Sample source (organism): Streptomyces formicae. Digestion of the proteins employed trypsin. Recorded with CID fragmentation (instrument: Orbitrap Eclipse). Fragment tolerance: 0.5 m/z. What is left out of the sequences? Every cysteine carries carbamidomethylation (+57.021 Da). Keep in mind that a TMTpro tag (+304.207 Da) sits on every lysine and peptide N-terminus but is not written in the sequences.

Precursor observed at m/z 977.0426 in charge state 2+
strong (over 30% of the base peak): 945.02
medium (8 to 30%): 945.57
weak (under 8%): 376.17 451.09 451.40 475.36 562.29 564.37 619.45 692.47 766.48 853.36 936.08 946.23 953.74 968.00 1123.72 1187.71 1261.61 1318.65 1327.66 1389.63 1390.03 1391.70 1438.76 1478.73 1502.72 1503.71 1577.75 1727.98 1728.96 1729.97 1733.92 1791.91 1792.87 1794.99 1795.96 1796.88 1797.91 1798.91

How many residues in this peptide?
Residues: 14.

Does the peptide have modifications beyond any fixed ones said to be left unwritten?
Yes. What should be reported: oxidation on M7.

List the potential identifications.
AVSGFSM[Oxidation]GGFGALK
Confidence in the match: 99%

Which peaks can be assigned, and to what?
b13 (1502.72), y12 (1478.73), y4 (692.47), b5 (766.48), y9 (1187.71), y13 (1577.75), b2 (475.36), y2 (564.37), y1 (451.40), b10 (1261.61), b3 (562.29), b12 (1389.63), b1 (376.17), y7 (953.74), y11 (1391.70), b13 iso1 (1503.71), b11 (1318.65)

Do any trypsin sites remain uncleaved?
None were missed.

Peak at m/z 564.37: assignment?
The signal at m/z 564.37 is annotated y2: the last 2 residues (LK), charge 1+.

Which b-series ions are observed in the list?
b1, b2, b3, b5, b10, b11, b12 and b13.